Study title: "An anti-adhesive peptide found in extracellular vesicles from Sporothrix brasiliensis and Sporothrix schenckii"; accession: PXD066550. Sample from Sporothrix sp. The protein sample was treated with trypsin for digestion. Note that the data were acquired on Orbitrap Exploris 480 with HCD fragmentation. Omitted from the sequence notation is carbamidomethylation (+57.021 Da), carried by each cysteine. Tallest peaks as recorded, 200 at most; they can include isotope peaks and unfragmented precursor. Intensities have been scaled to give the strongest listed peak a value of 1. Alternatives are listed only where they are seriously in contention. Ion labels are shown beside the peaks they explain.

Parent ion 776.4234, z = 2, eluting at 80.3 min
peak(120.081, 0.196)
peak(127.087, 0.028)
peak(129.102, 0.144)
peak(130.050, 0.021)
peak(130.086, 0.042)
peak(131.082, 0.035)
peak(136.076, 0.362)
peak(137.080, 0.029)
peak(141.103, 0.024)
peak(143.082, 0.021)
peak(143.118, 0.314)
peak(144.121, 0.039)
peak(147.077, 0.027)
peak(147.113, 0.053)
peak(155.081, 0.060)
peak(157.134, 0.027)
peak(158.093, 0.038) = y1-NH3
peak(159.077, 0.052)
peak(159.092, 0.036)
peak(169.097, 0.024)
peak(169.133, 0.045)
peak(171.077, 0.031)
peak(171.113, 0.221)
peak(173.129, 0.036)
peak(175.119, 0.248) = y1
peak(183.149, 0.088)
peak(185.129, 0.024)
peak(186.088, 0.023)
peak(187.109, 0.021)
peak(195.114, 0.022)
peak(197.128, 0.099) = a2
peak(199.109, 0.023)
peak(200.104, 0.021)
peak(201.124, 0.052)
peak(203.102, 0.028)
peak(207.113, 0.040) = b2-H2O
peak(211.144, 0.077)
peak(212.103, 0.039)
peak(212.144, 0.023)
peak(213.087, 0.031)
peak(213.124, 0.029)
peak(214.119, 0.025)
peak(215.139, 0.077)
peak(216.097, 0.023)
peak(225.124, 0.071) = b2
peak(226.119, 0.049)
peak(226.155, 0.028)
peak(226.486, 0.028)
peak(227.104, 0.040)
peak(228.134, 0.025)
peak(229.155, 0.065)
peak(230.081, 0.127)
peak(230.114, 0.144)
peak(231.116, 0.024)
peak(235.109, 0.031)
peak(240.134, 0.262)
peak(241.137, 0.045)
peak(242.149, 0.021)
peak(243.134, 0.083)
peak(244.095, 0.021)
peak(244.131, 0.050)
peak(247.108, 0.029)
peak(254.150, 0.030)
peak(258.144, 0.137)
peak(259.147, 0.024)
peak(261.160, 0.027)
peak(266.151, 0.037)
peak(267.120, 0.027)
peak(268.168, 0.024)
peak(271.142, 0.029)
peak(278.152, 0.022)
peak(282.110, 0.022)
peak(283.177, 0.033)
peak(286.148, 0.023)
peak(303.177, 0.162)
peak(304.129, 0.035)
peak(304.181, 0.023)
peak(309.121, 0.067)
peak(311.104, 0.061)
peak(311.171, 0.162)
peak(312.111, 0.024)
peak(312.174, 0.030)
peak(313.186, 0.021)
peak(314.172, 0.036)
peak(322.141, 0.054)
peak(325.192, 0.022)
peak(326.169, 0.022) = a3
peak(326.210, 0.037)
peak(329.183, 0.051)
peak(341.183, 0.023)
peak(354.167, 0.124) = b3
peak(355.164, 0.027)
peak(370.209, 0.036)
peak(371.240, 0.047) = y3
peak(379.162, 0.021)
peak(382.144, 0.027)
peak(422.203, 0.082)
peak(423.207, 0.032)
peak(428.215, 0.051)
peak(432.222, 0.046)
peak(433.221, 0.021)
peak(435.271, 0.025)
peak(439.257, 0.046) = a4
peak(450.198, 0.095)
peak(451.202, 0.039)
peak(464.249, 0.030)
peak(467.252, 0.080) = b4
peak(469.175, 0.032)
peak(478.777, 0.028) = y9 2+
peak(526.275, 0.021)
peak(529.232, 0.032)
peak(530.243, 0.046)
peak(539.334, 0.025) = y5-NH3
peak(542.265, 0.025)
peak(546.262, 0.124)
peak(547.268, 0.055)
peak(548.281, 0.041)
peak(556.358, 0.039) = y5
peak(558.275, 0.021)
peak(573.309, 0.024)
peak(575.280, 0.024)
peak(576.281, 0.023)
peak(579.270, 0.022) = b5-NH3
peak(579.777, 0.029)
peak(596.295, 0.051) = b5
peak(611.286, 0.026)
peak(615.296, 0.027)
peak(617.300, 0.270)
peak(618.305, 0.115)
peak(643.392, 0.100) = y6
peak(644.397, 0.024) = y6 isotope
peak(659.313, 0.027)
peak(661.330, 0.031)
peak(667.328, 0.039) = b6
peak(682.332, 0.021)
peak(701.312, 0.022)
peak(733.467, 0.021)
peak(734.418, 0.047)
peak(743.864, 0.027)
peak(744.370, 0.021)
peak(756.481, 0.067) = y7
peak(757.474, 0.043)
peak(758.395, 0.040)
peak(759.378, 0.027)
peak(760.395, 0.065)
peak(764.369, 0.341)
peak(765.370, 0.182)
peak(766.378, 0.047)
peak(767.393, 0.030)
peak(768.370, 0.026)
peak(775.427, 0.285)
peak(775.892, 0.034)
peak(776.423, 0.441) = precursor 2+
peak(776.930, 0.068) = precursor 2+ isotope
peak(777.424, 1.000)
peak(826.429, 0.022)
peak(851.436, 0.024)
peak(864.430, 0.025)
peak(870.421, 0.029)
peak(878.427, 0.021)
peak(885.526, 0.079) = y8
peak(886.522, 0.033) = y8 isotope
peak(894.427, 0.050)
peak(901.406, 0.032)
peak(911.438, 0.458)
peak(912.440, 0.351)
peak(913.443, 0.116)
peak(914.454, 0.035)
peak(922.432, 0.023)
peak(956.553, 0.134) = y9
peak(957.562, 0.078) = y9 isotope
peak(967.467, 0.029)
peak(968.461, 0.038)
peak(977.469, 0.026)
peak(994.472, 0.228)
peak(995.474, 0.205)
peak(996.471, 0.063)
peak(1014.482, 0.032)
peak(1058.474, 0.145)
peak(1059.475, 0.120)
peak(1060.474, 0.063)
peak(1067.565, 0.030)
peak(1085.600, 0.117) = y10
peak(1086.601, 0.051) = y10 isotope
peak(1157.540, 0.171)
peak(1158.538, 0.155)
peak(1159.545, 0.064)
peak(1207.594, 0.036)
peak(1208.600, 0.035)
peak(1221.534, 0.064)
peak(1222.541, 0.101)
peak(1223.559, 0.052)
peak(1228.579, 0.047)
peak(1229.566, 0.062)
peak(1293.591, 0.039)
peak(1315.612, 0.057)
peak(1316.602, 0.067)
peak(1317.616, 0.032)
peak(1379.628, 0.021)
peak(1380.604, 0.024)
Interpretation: [Gln->pyro-Glu]-QLELEAELSGKPVR
Estimated probability: 0.99
Molecular formula: C68H114N18O23; Theoretical neutral mass: 1550.8304 Da; Explained intensity: 16%; Cleavages seen: 10 of 13; Precursor neutral mass: 1550.832 Da; Stretches of unproven order: Q1-L2, G10-K11, P12-V13
Another precursor seems to contribute: GLSAYM[Oxidation]FFANEQR, 2+, precursor 775.36. Ions: b2 171.11, b3 258.14, y2 303.18, b4 329.18, y3 432.22, y4 546.26, y5 617.30, y6 764.37, y7 911.44, y8 1058.47, y9 1221.53